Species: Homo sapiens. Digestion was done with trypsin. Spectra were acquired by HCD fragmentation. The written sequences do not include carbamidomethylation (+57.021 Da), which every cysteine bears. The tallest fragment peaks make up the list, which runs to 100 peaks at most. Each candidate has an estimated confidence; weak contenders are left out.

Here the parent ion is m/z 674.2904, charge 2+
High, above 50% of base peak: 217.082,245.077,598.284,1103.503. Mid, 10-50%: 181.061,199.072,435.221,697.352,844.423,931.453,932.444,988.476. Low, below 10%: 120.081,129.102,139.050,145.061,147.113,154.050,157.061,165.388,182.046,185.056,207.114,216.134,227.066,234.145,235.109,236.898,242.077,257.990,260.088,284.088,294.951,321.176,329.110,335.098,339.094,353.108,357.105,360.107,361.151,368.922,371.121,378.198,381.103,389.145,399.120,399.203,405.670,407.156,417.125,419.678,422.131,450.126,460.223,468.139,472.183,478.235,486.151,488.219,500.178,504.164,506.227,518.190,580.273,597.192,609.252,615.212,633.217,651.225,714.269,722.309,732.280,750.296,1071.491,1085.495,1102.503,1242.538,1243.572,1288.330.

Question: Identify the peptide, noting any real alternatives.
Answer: DEN[+0.9840]GSFVYGGSSK
Estimated confidence: almost certain

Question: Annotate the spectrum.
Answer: 120.081 [imm(F)] | 129.102 [y1-H2O] | 145.061 [GS internal] | 147.113 [y1] | 207.114 [SF-CO internal] | 216.134 [y2-H2O] | 217.082 [a2] | 227.066 [b2-H2O] | 234.145 [y2] | 235.109 [SF internal] | 242.077 [N[+0.9840]GS-H2O internal] | 245.077 [b2] | 260.088 [N[+0.9840]GS internal] | 321.176 [y3] | 360.107 [b3] | 378.198 [y4] | 399.120 [b4-H2O] | 407.156 [N[+0.9840]GSF internal] | 417.125 [b4] | 435.221 [y5] | 486.151 [b5-H2O] | 504.164 [b5] | 580.273 [y6-H2O] | 598.284 [y6] | 633.217 [b6-H2O] | 651.225 [b6] | 697.352 [y7] | 732.280 [b7-H2O] | 750.296 [b7] | 844.423 [y8] | 931.453 [y9] | 988.476 [y10] | 1085.495 [y11-H2O] | 1103.503 [y11]

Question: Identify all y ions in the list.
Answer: y1, y2, y3, y4, y5, y6, y7, y8, y9, y10 and y11.